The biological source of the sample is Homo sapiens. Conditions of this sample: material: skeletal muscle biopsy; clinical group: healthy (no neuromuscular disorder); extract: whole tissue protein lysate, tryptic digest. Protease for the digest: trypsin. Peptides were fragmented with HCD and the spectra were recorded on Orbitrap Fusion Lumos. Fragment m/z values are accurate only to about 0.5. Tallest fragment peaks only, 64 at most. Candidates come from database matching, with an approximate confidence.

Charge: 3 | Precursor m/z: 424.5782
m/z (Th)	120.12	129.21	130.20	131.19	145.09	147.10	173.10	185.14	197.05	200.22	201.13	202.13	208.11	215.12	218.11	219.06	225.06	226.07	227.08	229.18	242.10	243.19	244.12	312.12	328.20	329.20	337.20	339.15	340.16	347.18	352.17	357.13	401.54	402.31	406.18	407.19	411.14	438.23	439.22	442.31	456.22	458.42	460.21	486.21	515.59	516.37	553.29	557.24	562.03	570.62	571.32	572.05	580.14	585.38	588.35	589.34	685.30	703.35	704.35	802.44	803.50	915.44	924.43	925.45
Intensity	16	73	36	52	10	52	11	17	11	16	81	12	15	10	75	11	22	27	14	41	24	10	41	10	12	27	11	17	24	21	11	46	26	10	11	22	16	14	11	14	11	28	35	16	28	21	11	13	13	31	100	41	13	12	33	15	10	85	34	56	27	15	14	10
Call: LQDLVDKLQ(deam)AK
Confidence: 0.98
Matched intensity: 44%; Backbone bonds with an ion: 9 of 10; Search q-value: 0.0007; Observed mass: 1270.713 Da; Order taken from the database: L1-Q2
Peak identities: [(147.10, "y1"), (218.11, "y2"), (347.18, "y3"), (460.21, "y4"), (588.35, "y5"), (703.35, "y6"), (352.17, "y6²⁺"), (802.44, "y7"), (915.44, "y8"), (458.42, "y8²⁺"), (242.10, "b2"), (357.13, "b3"), (407.19, "b7²⁺"), (201.13, "y2-NH3"), (225.06, "b2-NH3"), (339.15, "b3-H2O"), (329.20, "a3 or y3-H2O"), (589.34, "y5 isotope"), (704.35, "y6 isotope"), (803.50, "y7 isotope")]